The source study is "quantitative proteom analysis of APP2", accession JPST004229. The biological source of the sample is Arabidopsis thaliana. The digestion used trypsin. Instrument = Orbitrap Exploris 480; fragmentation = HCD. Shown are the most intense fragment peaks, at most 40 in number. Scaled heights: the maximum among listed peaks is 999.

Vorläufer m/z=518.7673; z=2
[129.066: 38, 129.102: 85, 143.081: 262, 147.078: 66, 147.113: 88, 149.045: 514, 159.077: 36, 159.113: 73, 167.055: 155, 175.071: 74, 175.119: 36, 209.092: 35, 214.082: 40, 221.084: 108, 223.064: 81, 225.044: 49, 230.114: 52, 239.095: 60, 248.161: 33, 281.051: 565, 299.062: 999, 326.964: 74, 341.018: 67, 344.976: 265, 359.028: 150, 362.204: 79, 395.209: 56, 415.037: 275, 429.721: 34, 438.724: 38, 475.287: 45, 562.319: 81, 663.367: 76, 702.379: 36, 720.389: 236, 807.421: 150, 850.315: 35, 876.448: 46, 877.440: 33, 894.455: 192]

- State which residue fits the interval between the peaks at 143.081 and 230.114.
  Observed difference: 87.033. Matching residue: serine (S). Residue mass: 87.032.

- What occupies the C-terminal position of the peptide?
  K (lysine).

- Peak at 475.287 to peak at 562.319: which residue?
  gap=87.032; residue=serine (S); residue mass=87.032

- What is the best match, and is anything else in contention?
  #1 AASSGTSLNTK [99%]

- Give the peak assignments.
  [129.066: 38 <unknown>, 129.102: 85 <y1-H2O>, 143.081: 262 <b2>, 147.078: 66 <unknown>, 147.113: 88 <y1>, 149.045: 514 <unknown>, 159.077: 36 <unknown>, 159.113: 73 <unknown>, 167.055: 155 <unknown>, 175.071: 74 <unknown>, 175.119: 36 <unknown>, 209.092: 35 <unknown>, 214.082: 40 <unknown>, 221.084: 108 <unknown>, 223.064: 81 <unknown>, 225.044: 49 <unknown>, 230.114: 52 <b3>, 239.095: 60 <unknown>, 248.161: 33 <y2>, 281.051: 565 <unknown>, 299.062: 999 <unknown>, 326.964: 74 <unknown>, 341.018: 67 <unknown>, 344.976: 265 <unknown>, 359.028: 150 <unknown>, 362.204: 79 <y3>, 395.209: 56 <y8-H2O 2+>, 415.037: 275 <unknown>, 429.721: 34 <unknown>, 438.724: 38 <y9-H2O 2+>, 475.287: 45 <y4>, 562.319: 81 <y5>, 663.367: 76 <y6>, 702.379: 36 <y7-H2O>, 720.389: 236 <y7>, 807.421: 150 <y8>, 850.315: 35 <unknown>, 876.448: 46 <y9-H2O>, 877.440: 33 <unknown>, 894.455: 192 <y9>]